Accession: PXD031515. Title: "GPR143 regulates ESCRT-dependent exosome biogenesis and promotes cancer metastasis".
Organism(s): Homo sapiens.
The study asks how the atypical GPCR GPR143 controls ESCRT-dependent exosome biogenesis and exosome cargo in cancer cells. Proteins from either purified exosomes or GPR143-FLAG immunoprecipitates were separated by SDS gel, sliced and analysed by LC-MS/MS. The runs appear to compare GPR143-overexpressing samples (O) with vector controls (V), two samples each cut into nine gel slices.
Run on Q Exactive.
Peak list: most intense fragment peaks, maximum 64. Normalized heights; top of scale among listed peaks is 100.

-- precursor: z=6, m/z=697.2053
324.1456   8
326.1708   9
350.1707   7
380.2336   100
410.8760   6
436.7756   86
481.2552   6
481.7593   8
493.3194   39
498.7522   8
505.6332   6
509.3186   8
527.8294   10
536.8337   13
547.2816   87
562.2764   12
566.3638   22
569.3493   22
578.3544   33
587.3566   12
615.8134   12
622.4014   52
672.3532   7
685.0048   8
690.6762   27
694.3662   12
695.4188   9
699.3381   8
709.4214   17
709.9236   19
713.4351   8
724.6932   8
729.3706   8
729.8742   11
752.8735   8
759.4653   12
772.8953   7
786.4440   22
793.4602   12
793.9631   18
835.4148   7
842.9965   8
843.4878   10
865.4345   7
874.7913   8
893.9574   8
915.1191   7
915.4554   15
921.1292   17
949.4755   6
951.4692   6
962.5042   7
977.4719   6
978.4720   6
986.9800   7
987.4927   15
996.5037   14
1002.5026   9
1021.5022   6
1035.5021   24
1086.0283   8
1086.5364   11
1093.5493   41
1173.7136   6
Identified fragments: b7++ = 380.2336, y9++ = 547.2816, b8++ = 436.7756, b6 = 622.4014, y9 = 1093.5493, b9++ = 493.3194, b11-H2O++ = 578.3544, y18+++ = 690.6762, y18++ = 1035.5021, b13++ isotope = 709.9236, b15++ isotope = 793.9631, y24+++ = 921.1292, b13++ = 709.4214, y17++ isotope = 987.4927, y8 = 996.5037, b10++ = 536.8337, b15++ = 793.4602, y4 = 562.2764, b7 = 759.4653, y10++ = 615.8134, prec-NH3^6 = 694.3662, b11++ = 587.3566, y19++ isotope = 1086.5364, y12++ isotope = 729.8742, b10-H2O++ = 527.8294, b16++ isotope = 843.4878, y26+++ = 1002.5026, b24+++ = 874.7913, internal WH = 324.1456, b5 = 509.3186, y8++ = 498.7522, y15++ = 893.9574, b16++ = 842.9965, y12++ = 729.3706, y5 = 699.3381, y19++ = 1086.0283, y5++ = 350.1707, y17++ = 986.9800, y11++ = 672.3532, y16++ = 951.4692, b11 = 1173.7136, y10+++ = 410.8760, b14+++ = 505.6332
Best hit: RGVPVLHLISTPFPAVWHTPADTEVNLHPPTVHNLC[+57.0215]R (99%)
Elemental formula: C190H293N55O50S
Error: +2.0 ppm
Explained intensity: 81%
Protein: Glutaminyl-peptide cyclotransferase-like protein (QPCTL, Q9NXS2)
Location: 334-370
Taxon: Homo sapiens
Order not shown by the fragments: R1-V5, P12-F13, W17-H18, T23-E24, P30-V32, N34-R37